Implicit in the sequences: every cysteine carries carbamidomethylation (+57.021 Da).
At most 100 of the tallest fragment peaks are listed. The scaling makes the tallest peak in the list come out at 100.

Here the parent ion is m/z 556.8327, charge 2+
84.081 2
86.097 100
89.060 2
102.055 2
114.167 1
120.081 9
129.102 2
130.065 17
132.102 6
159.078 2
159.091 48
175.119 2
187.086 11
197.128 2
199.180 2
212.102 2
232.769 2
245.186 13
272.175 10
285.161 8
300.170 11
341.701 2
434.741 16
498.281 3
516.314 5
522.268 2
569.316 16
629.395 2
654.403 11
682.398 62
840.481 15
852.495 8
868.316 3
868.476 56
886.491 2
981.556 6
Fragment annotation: 86.097 imm L/I; 132.102 y(1)+; 159.091 imm W; 245.186 y(2)+; 272.175 internal IW-CO; 285.161 b(5)++; 300.170 internal IW; 341.701 b(6)++; 434.741 b(7)++; 498.281 b(4)+; 569.316 b(5)+; 654.403 a(6)+; 682.398 b(6)+; 840.481 a(7)+; 868.476 b(7)+; 981.556 b(8)+
Interpretation: RVNQAIWLL 0.98
Formula: C52H85N15O12
Monoisotopic mass: 1111.6502 Da
Precursor mass error: +0.6 ppm
Share of listed intensity explained: 83%
Cleavages seen: 5 of 8
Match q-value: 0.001
Source protein: Small ribosomal subunit protein uS7 domain-containing protein (NEZAVI_LOCUS1881, A0A9P0E1M4)
Residues: 163-171
Precursor neutral mass: 1111.651 Da
Stretches of unproven order: R1-Q4

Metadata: This sample is of Nezara viridula origin. The proteins were cleaved with trypsin. Measured on Q Exactive Plus.